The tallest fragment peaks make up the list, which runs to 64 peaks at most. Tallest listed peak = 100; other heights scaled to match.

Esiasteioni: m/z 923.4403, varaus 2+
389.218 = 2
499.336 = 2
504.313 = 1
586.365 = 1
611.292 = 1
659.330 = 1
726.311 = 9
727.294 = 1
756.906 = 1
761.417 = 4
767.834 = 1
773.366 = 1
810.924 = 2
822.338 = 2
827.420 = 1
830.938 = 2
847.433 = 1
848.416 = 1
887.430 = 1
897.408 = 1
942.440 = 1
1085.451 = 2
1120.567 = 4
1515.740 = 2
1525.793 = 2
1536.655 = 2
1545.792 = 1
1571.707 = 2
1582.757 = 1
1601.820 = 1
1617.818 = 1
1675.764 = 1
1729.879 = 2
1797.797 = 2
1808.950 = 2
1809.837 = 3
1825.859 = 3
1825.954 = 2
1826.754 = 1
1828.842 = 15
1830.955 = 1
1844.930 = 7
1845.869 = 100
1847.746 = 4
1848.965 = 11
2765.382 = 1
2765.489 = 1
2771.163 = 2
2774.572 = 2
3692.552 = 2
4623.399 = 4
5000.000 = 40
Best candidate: FKGYDDPFDMMPVKR
Probability correct: 90%
Modifications: none
Elemental formula: C84H124N20O23S2
Error: +3.8 ppm
Intensity explained: 46%
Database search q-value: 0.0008
Observed mass: 1844.866 Da
What each peak is: {"499.336": "y4", "761.417": "y6", "1120.567": "y9", "726.311": "b6", "1085.451": "b9", "1845.869": "precursor"}

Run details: The sample material stems from Adineta vaga. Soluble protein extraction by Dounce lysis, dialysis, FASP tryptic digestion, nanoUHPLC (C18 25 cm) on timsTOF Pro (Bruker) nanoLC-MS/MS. Digestion protease: trypsin. Run on timsTOF Pro.